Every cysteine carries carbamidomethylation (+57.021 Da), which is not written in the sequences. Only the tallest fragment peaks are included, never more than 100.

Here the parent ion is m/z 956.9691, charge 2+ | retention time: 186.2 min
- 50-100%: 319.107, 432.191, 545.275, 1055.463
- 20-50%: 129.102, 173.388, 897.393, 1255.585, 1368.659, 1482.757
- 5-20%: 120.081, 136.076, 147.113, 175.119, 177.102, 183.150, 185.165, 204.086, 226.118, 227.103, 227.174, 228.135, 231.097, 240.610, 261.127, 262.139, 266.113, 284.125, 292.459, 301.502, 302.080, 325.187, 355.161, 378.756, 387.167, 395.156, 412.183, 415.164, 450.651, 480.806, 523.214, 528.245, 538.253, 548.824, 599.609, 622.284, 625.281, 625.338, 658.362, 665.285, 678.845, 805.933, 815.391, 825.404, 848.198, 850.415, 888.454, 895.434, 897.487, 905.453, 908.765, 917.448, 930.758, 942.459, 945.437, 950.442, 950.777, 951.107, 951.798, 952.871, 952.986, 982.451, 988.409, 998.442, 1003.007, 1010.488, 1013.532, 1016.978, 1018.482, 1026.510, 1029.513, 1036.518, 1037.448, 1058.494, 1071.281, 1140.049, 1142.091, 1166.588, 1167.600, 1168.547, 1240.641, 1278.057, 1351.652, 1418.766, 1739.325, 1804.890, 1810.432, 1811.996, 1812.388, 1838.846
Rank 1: [Carbamyl]-QM[Oxidation]LLLSLGTGTNSEFDK, strong
Calculated monoisotopic mass: 1911.9248 Da
Labelled peaks: 120.08: Imm-F; 129.10: y1-18; 147.11: y1; 227.17: int. LL; 261.13: int. M[Oxidation]L; 262.14: y2; 302.08: b2-17; 319.11: b2; 415.16: b3-17; 432.19: b3; 538.25: y4; 545.28: b4; 625.28: y5; 658.36: b5; 897.39: y8; 897.49: b8-18; 998.44: y9; 1037.45: y10-18; 1055.46: y10; 1168.55: y11; 1255.59: y12; 1368.66: y13

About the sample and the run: Label-free metaproteomics of stool microbes from healthy volunteers and ulcerative colitis patients, run in parallel with 16S rRNA sequencing, to find proteins differing between the groups. A subset of samples was also enriched with a biotinylated fluorophosphonate probe to profile active serine hydrolases. Experimental condition: organism: human gut microbiota; material: fecal microbes (stool). Digestion protease: trypsin. Fragmentation: HCD; instrument: Orbitrap Fusion.